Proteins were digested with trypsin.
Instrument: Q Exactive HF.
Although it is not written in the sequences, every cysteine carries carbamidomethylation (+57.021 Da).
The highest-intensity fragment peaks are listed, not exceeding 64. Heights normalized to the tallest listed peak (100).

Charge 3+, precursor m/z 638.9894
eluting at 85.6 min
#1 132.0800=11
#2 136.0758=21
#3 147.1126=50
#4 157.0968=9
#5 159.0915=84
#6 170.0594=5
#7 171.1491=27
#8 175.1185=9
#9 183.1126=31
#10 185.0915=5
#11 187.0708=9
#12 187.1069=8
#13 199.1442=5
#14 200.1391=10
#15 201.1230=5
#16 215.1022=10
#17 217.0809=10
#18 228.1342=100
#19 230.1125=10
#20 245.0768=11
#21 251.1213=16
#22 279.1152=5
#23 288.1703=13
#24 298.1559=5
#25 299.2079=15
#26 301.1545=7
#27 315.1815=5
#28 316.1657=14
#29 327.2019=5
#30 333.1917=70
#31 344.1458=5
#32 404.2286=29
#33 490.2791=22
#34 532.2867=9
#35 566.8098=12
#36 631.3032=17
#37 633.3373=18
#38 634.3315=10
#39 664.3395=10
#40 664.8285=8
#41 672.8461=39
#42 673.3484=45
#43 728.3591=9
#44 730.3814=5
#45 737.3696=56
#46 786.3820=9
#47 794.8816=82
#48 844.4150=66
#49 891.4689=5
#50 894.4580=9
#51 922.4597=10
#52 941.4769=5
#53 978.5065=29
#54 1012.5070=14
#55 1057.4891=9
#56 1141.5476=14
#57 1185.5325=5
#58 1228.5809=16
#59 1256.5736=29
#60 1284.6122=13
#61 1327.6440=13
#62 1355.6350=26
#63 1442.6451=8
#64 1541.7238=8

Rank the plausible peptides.
  AGVVDEPDRETLTQAWK | 0.99

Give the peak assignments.
y1: 147.1126
y2: 333.1917
y3: 404.2286
y4: 532.2867
y5: 633.3373
y9++: 566.8098
y11++: 672.8461
y12++: 737.3696
y13++: 794.8816
y14++: 844.4150
y16++: 922.4597
b3: 228.1342
b4: 327.2019
y2-H2O: 315.1815
y2-NH3: 316.1657
y11-NH3++: 664.3395
y12-H2O++: 728.3591
a3: 200.1391
a4: 299.2079
int GV: 157.0968
int VV-CO: 171.1491
int VD-CO: 187.1069
int VV: 199.1442
int VD: 215.1022
int DE-CO: 217.0809
int TQ: 230.1125
int DE: 245.0768
int VDE: 344.1458
immonium W: 159.0915
y11++ iso1: 673.3484

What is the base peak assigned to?
Identity of m/z 228.1342: b3 - the first 3 residues (AGV), charge 1+.

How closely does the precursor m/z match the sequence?
From the calculated m/z, 638.9900, an error of -1.0 ppm follows.

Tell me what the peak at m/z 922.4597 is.
What appears at m/z 922.4597 is y16++, namely the last 16 residues (GVVDEPDRETLTQAWK), charge 2+.

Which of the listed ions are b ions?
b3 and b4.